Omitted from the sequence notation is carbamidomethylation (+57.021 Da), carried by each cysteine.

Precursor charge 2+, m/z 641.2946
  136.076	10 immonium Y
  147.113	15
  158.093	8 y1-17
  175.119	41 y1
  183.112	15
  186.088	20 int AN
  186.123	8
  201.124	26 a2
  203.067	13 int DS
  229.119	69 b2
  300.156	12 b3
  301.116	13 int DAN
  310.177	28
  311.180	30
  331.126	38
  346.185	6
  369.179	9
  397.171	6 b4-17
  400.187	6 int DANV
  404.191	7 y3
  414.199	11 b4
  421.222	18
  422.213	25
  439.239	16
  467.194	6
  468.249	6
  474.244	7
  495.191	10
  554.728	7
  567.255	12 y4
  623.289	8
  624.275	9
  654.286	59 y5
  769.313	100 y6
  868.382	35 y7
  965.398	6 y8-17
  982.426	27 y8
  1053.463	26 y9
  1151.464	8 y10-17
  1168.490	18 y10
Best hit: LDANVDSYNDR (confidence 90%)
Molecular formula: C52H80N16O22 | Monoisotopic mass: 1280.5633 Da | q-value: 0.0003 | Protein match: 30K protein 16 (101739675, H9B449) | Organism: Bombyx mori | Observed mass: 1280.575 Da | Residues the ladder does not order: N9-D10

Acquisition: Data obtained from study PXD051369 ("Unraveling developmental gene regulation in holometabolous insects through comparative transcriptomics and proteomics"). The analysed material came from Bombyx mori. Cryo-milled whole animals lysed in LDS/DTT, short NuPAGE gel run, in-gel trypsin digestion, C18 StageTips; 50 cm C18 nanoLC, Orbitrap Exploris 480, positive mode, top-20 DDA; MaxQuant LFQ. Recorded for this sample: material: whole animal; time: pupa, day 3 post-pupation; stage: pupa. enzyme=trypsin. Instrument = Orbitrap Exploris 480; fragmentation = HCD.